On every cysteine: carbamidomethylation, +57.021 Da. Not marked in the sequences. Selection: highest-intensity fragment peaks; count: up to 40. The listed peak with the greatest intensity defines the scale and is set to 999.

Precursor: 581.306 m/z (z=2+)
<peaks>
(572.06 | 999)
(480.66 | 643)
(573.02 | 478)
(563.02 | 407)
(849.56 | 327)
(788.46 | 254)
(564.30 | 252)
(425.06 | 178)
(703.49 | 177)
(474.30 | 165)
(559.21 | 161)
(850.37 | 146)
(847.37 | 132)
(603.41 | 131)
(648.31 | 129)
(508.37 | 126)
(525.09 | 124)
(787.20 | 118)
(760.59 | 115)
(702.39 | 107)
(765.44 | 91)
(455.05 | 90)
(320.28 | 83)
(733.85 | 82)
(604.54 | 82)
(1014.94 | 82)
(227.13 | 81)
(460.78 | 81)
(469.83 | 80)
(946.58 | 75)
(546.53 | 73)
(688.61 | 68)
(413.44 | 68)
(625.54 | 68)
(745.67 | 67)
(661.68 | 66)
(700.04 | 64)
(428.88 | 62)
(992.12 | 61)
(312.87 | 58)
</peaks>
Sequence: LAQFVEHW[Trp->Kynurenin]K
Confidence: 90%
Elemental formula: C55H80N14O14
Monoisotopic mass: 1160.5978 Da
Explained intensity: 38%
Bond coverage: 7 of 8
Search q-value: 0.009
Protein's organism: Homo sapiens
Identified fragments:
<peaks>
(572.06 | 999) <prec-H2O(2+)>
(480.66 | 643) <?>
(573.02 | 478) <?>
(563.02 | 407) <?>
(849.56 | 327) <y6>
(788.46 | 254) <?>
(564.30 | 252) <?>
(425.06 | 178) <?>
(703.49 | 177) <?>
(474.30 | 165) <y3>
(559.21 | 161) <b5>
(850.37 | 146) <y6 13C>
(847.37 | 132) <?>
(603.41 | 131) <y4>
(648.31 | 129) <?>
(508.37 | 126) <b8(2+)>
(525.09 | 124) <y8(2+)>
(787.20 | 118) <?>
(760.59 | 115) <?>
(702.39 | 107) <y5>
(765.44 | 91) <?>
(455.05 | 90) <?>
(320.28 | 83) <y2-NH3>
(733.85 | 82) <?>
(604.54 | 82) <?>
(1014.94 | 82) <?>
(227.13 | 81) <?>
(460.78 | 81) <?>
(469.83 | 80) <?>
(946.58 | 75) <?>
(546.53 | 73) <?>
(688.61 | 68) <b6>
(413.44 | 68) <b7(2+)>
(625.54 | 68) <?>
(745.67 | 67) <?>
(661.68 | 66) <?>
(700.04 | 64) <?>
(428.88 | 62) <?>
(992.12 | 61) <?>
(312.87 | 58) <?>
</peaks>

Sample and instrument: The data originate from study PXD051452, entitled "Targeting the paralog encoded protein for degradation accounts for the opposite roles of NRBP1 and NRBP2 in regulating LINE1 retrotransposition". The sample was prepared from Homo sapiens. Proteins were digested with trypsin. Expect fragment mass errors of up to 0.5 m/z.